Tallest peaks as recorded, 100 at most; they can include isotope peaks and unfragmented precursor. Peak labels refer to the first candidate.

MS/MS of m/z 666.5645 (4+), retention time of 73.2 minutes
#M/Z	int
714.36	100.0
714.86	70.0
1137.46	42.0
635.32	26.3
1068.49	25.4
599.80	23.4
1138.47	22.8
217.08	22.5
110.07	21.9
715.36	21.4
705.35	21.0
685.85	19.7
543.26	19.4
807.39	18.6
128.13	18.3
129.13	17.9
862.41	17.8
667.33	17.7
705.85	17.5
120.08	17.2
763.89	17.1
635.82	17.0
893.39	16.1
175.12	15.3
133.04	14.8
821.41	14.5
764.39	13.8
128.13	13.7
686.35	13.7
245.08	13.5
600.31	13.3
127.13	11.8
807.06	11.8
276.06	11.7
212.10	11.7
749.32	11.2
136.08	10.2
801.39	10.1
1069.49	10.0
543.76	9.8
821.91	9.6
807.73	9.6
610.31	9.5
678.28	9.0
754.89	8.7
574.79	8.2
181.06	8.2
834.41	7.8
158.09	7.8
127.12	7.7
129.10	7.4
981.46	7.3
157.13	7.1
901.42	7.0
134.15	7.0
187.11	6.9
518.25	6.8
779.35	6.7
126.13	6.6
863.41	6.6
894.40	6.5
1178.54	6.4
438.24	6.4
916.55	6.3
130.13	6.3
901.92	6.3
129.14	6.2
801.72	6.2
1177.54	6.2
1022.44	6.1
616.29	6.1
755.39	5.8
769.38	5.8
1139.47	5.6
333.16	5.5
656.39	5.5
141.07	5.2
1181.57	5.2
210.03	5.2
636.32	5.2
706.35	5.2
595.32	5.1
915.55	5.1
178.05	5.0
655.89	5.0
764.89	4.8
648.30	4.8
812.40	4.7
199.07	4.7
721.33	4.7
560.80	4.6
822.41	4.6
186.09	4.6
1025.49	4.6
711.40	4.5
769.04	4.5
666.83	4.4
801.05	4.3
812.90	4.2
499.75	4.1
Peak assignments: y1 +R (175.12), y5 (595.32), y8^2 +C[Carbamidomethyl]SR (499.75), y9^2 +S (543.26), y10^2 +I (599.80), y11^2 +A (635.32), y12^2 +T (685.85), y13^2 +G (714.36), y14^2 +V (763.89), y15^2 +D (821.41), y16^2 +C[Carbamidomethyl] (901.42), y20^3 (769.04), y21^3 +N (807.06), b2 +DE (245.08), b5 +NYR (678.28), b6 +A (749.32), b7 +L (862.41), b8 +C[Carbamidomethyl] (1022.44), b9 +D (1137.46), y1-NH3 (158.09), y8-NH3 (981.46), y9-NH3 (1068.49), y10-NH3 (1181.57), y13-H2O^2 (705.35), y14-H2O^2 (754.89), y15-H2O^2 (812.40), a2 (217.08), a6 (721.33), a7 (834.41), internal C[Carbamidomethyl]D (276.06), F immonium (120.08), C(cam) immonium (133.04), Y immonium (136.08), y9^2+i (543.76), y10^2+i (600.31), y11^2+i (635.82), y11^2+2i (636.32), y12^2+i (686.35), y13-H2O^2+i (705.85), y13-H2O^2+2i (706.35), y13^2+i (714.86), y13^2+2i (715.36), y14-H2O^2+i (755.39), y14^2+i (764.39), y14^2+2i (764.89), y20^3+i (769.38), y21^3+i (807.39), y21^3+2i (807.73), y15-H2O^2+i (812.90), y15^2+i (821.91), y15^2+2i (822.41), b7+i (863.41), y16^2+i (901.92), y9-NH3+i (1069.49), b9+i (1138.47), b9+2i (1139.47)
ID: DENYRALC[Carbamidomethyl]DVGTAISC[Carbamidomethyl]SRVFSSR (99%)
Mods: carbamidomethylation on C8 and carbamidomethylation on C16
Error: +2.3 ppm
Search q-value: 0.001
From protein: Vitamin K epoxide reductase complex subunit 1 (Vkorc1, Q9CRC0)
Measured neutral mass: 2662.229 Da

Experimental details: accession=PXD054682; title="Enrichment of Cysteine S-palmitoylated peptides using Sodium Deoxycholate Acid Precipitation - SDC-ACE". The study covers Acyrthosiphon pisum and Mus musculus. Recorded for this sample: material: tissue membrane protein fraction (pooled TMT mix of six tissues); tmt channels: kidney, heart, brain, liver, brown adipose tissue, white adipose tissue (2 replicates each), tissue mixture; extract: SDC-ACE enriched de-palmitoylated peptides; method: TMTpro labelling, high pH RP fractionation, Orbitrap Exploris 480, HCD; fraction: high pH fraction 02. Digestion was done with trypsin. The technique used to fragment the peptides was HCD.